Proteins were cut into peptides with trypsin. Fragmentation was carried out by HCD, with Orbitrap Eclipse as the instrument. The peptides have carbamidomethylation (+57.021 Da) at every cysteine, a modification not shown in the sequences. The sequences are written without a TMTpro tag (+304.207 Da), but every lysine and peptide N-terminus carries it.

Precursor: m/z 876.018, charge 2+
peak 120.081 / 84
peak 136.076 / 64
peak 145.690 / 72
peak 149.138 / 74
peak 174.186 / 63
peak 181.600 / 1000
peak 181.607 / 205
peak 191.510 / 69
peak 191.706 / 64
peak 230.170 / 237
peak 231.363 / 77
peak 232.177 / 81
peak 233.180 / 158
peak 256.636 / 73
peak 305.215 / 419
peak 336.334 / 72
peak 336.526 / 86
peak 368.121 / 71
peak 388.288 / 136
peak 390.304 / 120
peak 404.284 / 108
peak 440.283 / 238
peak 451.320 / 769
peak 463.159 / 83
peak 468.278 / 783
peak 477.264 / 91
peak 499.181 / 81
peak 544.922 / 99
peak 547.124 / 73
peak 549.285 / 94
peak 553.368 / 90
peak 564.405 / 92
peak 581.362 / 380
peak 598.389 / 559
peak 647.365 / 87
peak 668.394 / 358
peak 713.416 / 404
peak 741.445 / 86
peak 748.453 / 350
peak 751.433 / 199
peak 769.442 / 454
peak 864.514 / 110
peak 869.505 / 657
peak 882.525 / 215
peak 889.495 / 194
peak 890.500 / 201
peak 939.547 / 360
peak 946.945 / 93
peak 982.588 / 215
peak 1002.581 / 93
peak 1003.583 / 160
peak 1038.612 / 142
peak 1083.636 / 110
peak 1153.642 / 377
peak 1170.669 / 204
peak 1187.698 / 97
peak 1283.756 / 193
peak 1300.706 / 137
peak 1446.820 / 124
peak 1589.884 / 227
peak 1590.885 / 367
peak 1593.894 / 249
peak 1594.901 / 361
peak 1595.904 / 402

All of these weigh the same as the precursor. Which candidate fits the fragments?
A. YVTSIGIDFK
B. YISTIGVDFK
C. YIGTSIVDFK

Selected: B, YISTIGVDFK. Matched b and y ions per candidate: 10 for A, 17 for B and 11 for C.

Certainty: 99%
Fragment annotation:
451.320  y1
598.389  y2
713.416  y3
869.505  y5
982.588  y6
1083.636  y7
1170.669  y8
1283.756  y9
468.278  b1
581.362  b2
668.394  b3
769.442  b4
882.525  b5
939.547  b6
1038.612  b7
1153.642  b8
1300.706  b9
751.433  b4-18
864.514  b5-18
440.283  a1
553.368  a2
741.445  a4
120.081  immonium F
136.076  immonium Y
305.215  tag ion